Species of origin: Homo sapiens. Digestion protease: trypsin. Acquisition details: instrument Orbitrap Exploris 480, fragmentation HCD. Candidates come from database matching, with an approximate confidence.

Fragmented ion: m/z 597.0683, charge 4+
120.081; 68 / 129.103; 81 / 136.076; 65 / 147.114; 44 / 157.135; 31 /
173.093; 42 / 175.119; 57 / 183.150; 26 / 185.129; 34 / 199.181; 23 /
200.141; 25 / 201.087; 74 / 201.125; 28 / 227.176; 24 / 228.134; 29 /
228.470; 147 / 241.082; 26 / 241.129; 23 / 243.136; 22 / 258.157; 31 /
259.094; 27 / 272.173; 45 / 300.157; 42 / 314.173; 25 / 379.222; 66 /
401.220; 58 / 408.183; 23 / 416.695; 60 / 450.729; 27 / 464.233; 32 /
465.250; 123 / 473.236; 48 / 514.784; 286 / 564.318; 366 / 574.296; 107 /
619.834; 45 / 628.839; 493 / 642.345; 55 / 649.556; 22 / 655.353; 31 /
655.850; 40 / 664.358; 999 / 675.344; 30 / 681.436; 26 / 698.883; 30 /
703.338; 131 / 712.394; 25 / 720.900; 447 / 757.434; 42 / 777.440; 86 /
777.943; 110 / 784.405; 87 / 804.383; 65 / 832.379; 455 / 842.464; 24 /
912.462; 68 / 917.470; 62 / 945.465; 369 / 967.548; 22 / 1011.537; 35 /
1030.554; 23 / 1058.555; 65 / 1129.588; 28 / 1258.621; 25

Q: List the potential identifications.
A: TRTSQEELLAEVVQGQSRTPR
Confidence: 99%
Next best: -

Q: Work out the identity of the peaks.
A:
| m/z | ion |
|---|---|
| 157.14 | int LA-CO |
| 173.09 | int AE-CO |
| 175.12 | y1 |
| 185.13 | int LA |
| 199.18 | int LL-CO |
| 200.14 | int VQ-CO |
| 201.09 | int AE |
| 227.18 | int LL |
| 228.13 | int VQ |
| 241.08 | int EE-H2O |
| 241.13 | b2-NH3 |
| 243.14 | int EL |
| 258.16 | b2 |
| 259.09 | int EE |
| 272.17 | y2 |
| 300.16 | int AEV |
| 314.17 | int LAE |
| 401.22 | y7++ |
| 408.18 | b7-NH3++ |
| 416.70 | b7++ |
| 464.23 | b8-H2O++ |
| 465.25 | y8++ |
| 473.24 | b8++ |
| 514.78 | y9++ |
| 564.32 | y10++ |
| 574.30 | b5 |
| 619.83 | y11-H2O++ |
| 628.84 | y11++ |
| 655.35 | y12-H2O++ |
| 655.85 | y12-NH3++ |
| 664.36 | y12++ |
| 675.34 | a6 |
| 703.34 | b6 |
| 712.39 | y13-NH3++ |
| 720.90 | y13++ |
| 777.44 | y14++ |
| 777.94 | y14++ isotope |
| 784.41 | y7-NH3 |
| 804.38 | a7 |
| 832.38 | b7 |
| 912.46 | y8-NH3 |
| 917.47 | a8 |
| 945.47 | b8 |
| 1011.54 | y9-NH3 |
| 1030.55 | a9 |
| 1058.56 | b9 |
| 1129.59 | b10 |
| 1258.62 | b11 |

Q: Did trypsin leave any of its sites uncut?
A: 2 missed, following R2 and R18.